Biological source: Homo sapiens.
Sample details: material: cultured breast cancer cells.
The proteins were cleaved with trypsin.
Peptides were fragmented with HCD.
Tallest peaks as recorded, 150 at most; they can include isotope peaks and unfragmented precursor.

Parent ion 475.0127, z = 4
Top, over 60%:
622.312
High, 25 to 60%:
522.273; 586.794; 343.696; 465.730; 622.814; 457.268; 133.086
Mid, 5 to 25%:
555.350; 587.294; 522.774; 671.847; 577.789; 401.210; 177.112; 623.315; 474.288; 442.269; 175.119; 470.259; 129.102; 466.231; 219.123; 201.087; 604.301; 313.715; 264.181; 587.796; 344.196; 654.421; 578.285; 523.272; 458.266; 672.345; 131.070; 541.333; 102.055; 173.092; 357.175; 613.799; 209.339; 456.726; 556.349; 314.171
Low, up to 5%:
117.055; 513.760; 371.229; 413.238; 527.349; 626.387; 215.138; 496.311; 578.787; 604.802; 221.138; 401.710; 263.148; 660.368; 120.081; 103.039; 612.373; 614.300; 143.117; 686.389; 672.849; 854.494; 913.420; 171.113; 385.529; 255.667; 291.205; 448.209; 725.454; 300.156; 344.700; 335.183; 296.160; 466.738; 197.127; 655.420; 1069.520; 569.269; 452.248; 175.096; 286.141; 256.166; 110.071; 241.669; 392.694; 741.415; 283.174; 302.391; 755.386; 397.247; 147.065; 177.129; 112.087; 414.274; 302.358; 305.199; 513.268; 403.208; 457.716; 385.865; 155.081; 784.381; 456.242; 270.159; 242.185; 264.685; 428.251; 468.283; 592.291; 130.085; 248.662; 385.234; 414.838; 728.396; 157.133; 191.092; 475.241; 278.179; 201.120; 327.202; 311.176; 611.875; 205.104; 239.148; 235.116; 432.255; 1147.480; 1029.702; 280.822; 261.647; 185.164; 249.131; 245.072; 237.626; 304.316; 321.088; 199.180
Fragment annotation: y10²⁺ at 622.312; y8²⁺ at 522.273; y9²⁺ at 586.794; y5²⁺ at 343.696; y7²⁺ at 465.730; y10²⁺ M+1 at 622.814; b5 at 555.350; y9²⁺ M+1 at 587.294; y8²⁺ M+1 at 522.774; y11²⁺ at 671.847; y9-H2O²⁺ at 577.789; y6²⁺ at 401.210; b3-H2O²⁺ at 177.112; y10²⁺ M+2 at 623.315; b4 at 442.269; y1 at 175.119; y7²⁺ M+1 at 466.231; internal EA at 201.087; y9²⁺ M+2 at 587.796; y5²⁺ M+1 at 344.196; b6 at 654.421; y8²⁺ M+2 at 523.272; y11²⁺ M+1 at 672.345; imm E at 102.055; internal EA-CO at 173.092; y10-NH3²⁺ at 613.799; y7-H2O²⁺ at 456.726; b5 M+1 at 556.349; internal EAI at 314.171; y8-NH3²⁺ at 513.760; b3 at 371.229; internal EAIV at 413.238; y6²⁺ M+1 at 401.710; imm F at 120.081; y10-NH3²⁺ M+1 at 614.300; internal VA-CO at 143.117; y5 at 686.389; y11²⁺ M+2 at 672.849; b8 at 854.494; y7-NH3 at 913.420; internal VA at 171.113; b7 at 725.454; internal VAE at 300.156; y5²⁺ M+2 at 344.700; y5-NH3²⁺ at 335.183; internal EAI-H2O at 296.160; b6 M+1 at 655.420; imm H at 110.071; y6-NH3²⁺ at 392.694; imm R-NH3 at 112.087; a4 at 414.274; y8-H2O²⁺ at 513.268; y6-NH3 at 784.381; y4²⁺ at 270.159; b2 at 242.185; y3-NH3 at 385.234; y12²⁺ at 728.396; b5²⁺ at 278.179; y4-NH3²⁺ at 261.647
Peptide call: IKEAIVAEIEDFHARR
ID confidence: 99%
Monoisotopic mass: 1896.0217 Da; Precursor error: -0.0 ppm; Protein match: Mitogen-activated protein kinase 7 (MAPK7, Q13164); Residues: 377-392; Protein's organism: Homo sapiens; Observed mass: 1896.022 Da